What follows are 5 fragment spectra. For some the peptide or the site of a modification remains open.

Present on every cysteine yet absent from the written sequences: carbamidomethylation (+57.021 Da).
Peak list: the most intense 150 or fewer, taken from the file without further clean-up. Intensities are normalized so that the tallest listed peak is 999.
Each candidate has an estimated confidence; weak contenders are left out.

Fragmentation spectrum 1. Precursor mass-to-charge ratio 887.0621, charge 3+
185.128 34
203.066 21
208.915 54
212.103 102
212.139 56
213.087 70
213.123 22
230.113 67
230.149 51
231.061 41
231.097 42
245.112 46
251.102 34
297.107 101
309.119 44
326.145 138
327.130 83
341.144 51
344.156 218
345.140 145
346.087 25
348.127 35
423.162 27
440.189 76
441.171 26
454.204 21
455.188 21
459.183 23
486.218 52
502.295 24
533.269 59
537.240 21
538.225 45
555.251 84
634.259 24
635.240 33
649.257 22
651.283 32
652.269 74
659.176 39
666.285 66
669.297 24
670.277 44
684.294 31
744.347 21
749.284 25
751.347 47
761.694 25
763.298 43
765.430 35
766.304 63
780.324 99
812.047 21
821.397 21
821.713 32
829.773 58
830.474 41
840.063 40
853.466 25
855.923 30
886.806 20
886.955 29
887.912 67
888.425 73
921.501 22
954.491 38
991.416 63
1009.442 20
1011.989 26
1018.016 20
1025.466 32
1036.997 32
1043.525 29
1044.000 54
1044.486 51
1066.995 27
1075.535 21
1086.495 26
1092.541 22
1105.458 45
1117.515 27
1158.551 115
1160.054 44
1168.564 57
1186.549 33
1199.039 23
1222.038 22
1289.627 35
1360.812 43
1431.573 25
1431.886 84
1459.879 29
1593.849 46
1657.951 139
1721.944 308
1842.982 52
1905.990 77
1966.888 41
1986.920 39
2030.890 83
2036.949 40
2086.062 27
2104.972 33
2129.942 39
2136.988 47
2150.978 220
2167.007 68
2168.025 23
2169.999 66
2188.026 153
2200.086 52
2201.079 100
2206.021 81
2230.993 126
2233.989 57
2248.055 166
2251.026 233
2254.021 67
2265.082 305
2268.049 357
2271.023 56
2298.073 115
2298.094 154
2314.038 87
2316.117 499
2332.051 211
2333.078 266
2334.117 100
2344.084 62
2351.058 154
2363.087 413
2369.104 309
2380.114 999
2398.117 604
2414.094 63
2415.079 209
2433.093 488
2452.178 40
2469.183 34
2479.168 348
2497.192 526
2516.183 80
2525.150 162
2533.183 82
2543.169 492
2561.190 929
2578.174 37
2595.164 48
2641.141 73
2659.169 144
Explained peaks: y2 297.11, b2 230.15, b11 1360.81, b12 1459.88, b14 1721.94, b18 2248.06, y16-H3PO4 2030.89, y17-H3PO4 2129.94, y17-H2O++ 1105.46, y19-H3PO4 2332.05, y20-H3PO4 2433.09, b2-H2O 212.14, b2-NH3 213.12, b14-CH4SO 1657.95, b16-H3PO4 1905.99, b17-H3PO4++ 1018.02, b18-NH3 2230.99, b18-H3PO4++ 1075.54, b19-H3PO4 2265.08, b20-H3PO4 2380.11, b20-CH4SO 2414.09, a12 1431.89, p 2659.17, DDD internal 346.09
Assignment: KTTTVKFNRRKVM(+15.99)DS(+79.97)DEDDDY
Probability correct: 95%

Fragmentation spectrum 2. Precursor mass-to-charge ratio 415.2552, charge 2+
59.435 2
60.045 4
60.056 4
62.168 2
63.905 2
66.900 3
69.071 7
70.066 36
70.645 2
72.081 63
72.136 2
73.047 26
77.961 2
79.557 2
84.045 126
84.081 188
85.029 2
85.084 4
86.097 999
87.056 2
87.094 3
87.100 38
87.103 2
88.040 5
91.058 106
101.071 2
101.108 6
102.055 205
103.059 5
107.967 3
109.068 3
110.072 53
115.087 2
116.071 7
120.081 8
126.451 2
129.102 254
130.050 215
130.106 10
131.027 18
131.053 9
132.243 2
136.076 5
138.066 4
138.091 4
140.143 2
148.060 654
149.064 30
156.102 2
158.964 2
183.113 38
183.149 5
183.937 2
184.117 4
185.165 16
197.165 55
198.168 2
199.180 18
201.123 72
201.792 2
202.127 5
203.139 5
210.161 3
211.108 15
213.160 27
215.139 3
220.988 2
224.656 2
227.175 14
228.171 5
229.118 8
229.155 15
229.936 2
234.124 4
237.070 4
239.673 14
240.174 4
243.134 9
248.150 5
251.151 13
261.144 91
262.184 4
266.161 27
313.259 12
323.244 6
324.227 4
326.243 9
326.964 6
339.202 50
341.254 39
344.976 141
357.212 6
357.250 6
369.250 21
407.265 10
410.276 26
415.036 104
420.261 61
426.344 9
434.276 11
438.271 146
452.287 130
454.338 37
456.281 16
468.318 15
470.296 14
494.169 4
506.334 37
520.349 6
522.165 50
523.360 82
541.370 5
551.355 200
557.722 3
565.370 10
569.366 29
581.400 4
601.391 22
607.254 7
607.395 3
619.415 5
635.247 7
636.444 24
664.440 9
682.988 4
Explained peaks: y1 148.06, y2 261.14, y5 601.39, b2 229.12, b3 357.21, b4 456.28, b5 569.37, y1-H2O 130.05, y2-H2O 243.13, b2-H2O 211.11, b3-H2O 339.20, b4-H2O 438.27, b5-H2O 551.36, b6-H2O 664.44, a1 102.06, a2 201.12, a5 541.37, VL-CO internal 185.17, LL-CO internal 199.18, VL internal 213.16, LL internal 227.18, VK internal 228.17, VLL internal 326.24, KVL internal 341.25, KVLL internal 454.34, immonium V 72.08, immonium E-H2O 84.05, immonium K-NH3 84.08, immonium L/I 86.10, immonium K 101.11, immonium K-NH3 iso1 85.08, immonium L/I iso1 87.10, a1 iso1 103.06, y1-H2O iso1 131.05, y1 iso1 149.06, a2 iso1 202.13
Assignment: EVKVLLE
Probability correct: 80%

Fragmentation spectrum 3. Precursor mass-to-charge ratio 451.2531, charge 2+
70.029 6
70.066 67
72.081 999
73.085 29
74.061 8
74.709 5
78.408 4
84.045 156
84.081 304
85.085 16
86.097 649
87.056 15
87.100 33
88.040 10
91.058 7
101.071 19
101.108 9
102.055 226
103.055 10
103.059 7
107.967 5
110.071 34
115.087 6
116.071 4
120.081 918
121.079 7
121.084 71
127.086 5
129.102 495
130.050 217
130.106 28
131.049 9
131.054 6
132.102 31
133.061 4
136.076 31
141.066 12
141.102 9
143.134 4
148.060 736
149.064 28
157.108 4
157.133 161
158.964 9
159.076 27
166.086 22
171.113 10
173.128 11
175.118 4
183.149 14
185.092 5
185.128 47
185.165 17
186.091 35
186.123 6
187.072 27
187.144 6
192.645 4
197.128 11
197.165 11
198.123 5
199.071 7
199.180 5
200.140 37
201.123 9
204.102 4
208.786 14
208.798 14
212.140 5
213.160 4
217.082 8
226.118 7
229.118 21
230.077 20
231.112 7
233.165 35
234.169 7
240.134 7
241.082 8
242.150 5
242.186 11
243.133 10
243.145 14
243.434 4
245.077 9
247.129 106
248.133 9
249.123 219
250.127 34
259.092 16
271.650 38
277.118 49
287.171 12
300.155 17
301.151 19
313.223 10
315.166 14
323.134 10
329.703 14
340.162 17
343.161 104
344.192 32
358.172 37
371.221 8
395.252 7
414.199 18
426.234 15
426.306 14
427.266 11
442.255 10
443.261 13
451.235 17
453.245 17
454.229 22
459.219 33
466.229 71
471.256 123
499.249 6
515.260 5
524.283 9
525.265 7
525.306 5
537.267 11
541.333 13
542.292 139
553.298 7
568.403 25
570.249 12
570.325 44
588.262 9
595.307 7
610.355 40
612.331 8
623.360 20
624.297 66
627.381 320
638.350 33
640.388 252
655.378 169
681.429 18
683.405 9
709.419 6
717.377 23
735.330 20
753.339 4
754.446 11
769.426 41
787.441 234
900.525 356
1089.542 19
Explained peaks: y1 148.06, y2 247.13, y6 717.38, b2 185.13, b3 313.22, b4 427.27, b5 542.29, b5++ 271.65, b6 655.38, b7 754.45, y1-H2O 130.05, y2-H2O 229.12, b5-H2O 524.28, b5-NH3 525.27, b6-NH3 638.35, a2 157.13, a6 627.38, LV-CO internal 185.17, LV internal 213.16, ND internal 230.08, LK internal 242.19, KN internal 243.15, NDL internal 343.16, KND internal 358.17, LKND internal 471.26, immonium V 72.08, immonium E-H2O 84.05, immonium K-NH3 84.08, immonium L/I 86.10, immonium N 87.06, immonium D 88.04, immonium K 101.11, immonium E 102.06, immonium V iso1 73.09, immonium K-NH3 iso1 85.09, immonium L/I iso1 87.10, immonium E iso1 103.06, y1-H2O iso1 131.05, y1 iso1 149.06, y2 iso1 248.13
Assignment: ALKNDLVE
Probability correct: 90%
Other possibilities: DNKLALVE (5%)

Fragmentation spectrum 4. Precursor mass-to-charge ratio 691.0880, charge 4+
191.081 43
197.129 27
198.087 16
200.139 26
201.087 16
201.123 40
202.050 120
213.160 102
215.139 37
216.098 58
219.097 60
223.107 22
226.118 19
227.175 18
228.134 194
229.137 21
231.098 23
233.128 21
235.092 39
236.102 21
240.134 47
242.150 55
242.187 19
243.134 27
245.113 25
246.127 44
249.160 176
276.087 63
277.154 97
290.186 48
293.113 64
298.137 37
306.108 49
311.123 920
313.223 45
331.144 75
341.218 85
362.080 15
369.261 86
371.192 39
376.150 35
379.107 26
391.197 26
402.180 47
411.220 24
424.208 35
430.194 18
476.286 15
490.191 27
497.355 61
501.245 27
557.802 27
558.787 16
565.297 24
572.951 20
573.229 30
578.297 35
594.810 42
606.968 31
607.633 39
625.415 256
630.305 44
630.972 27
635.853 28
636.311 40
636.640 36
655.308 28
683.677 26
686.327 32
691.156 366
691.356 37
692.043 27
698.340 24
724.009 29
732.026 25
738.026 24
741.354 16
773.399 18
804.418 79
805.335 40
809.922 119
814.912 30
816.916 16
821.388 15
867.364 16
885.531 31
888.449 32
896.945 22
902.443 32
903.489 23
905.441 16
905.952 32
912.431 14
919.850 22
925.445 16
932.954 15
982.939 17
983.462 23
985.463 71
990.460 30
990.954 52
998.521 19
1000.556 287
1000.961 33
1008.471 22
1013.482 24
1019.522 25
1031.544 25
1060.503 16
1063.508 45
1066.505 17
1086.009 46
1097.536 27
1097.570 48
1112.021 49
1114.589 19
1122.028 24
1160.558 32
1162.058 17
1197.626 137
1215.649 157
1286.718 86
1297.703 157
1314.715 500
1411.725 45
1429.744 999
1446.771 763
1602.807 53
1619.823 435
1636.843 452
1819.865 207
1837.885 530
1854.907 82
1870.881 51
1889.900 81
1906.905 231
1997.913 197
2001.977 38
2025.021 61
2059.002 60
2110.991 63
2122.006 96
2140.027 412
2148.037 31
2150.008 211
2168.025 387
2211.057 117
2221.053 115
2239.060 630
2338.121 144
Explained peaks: none made
Assignment: unassigned

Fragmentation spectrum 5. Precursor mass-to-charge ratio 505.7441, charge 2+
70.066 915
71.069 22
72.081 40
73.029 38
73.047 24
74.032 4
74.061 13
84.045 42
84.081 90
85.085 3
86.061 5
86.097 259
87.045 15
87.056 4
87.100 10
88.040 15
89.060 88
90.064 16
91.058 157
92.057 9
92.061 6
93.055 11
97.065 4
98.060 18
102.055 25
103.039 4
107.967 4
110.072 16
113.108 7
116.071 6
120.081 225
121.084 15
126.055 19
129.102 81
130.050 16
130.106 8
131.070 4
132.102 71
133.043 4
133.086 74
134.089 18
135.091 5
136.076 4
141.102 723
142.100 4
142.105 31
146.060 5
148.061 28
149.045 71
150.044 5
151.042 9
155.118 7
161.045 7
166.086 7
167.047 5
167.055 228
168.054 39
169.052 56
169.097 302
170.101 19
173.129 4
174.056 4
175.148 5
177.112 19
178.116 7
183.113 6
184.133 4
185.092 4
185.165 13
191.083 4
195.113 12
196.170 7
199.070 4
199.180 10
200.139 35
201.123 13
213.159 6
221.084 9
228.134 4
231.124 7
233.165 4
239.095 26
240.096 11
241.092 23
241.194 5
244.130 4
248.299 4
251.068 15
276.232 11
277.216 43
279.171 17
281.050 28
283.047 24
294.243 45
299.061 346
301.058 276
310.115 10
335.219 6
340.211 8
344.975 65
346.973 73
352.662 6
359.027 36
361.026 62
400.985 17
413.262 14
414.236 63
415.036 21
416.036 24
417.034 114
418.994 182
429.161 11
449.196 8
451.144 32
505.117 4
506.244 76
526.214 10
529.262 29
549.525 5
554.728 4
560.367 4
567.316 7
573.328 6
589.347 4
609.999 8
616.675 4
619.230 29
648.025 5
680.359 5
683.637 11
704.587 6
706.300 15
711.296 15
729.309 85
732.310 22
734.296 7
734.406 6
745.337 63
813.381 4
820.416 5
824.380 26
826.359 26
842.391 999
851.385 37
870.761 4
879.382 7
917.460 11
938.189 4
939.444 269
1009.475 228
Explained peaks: none made
Assignment: none found

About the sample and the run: The sample under study is from Homo sapiens. Conditions of this sample: strain: HEK 293T cells (expression host); material: purified recombinant Sgk3 protein; extract: GluC digest. Peptides were produced with Glu-C as the protease. Which instrument? Q Exactive. Peaks come from MaxQuant's processed lists, in which most multiply charged fragments are given as 1+.